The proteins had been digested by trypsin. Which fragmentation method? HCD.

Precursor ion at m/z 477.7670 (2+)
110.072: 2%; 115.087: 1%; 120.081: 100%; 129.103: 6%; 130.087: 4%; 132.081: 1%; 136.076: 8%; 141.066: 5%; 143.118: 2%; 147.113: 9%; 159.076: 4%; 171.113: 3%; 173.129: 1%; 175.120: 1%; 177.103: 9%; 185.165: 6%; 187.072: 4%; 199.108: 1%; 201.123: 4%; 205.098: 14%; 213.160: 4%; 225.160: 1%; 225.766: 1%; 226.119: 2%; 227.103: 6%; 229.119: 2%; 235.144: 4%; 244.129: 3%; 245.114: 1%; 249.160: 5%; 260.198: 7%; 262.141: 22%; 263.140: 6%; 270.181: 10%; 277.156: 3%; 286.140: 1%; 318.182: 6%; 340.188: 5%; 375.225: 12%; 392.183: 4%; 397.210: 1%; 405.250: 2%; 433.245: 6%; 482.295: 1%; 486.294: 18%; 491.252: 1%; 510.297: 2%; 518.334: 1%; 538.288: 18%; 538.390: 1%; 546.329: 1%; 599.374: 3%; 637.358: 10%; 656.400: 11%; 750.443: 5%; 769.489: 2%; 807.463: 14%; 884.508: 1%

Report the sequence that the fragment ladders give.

The neutral mass is 953.519 Da for the 2+ precursor at m/z 477.7670.

The y-ion series, read from the C-terminus, with a start of 19.018 (water plus a proton):
y1 147.113: +128.095 = K
y2 262.141: +115.028 = D
y3 375.225: +113.084 = L/I
y4 538.288: +163.063 = Y
y5 637.358: +99.070 = V
y6 750.443: +113.085 = L/I
y7 807.463: +57.020 = G
Spacing between the final y ion and MH+: 147.06 = F

Start at 1.007 (a proton) and follow the b series from the N-terminus:
b2 205.098: +204.091 = a gap (could be F + G, in either order)
b3 318.182: +113.084 = L/I

The match is the peptide FGLVYIDK. Its calculated mass is 953.522 Da. Telling L from I takes more than these masses.

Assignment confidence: 0.99
Interpreted peaks: Imm-F (120.081); y2 (262.141); y4 (538.288); y7 (807.463); b2 (205.098); y3 (375.225); y5 (637.358); internal GLV (270.181); a2 (177.103); y1 (147.113); Imm-Y (136.076); internal VY (263.140); y1-H2O (129.103); internal GLVY (433.245); b3 (318.182); internal LV-CO (185.165); y6 (750.443); internal YI-CO (249.160); internal LV (213.160); y1-NH3 (130.087); internal ID-CO (201.123); internal YID (392.183); internal VY-CO (235.144); internal GL (171.113); y2-H2O (244.129); internal YI (277.156); internal GL-CO (143.118); internal ID (229.119); internal VYID (491.252); y2-NH3 (245.114)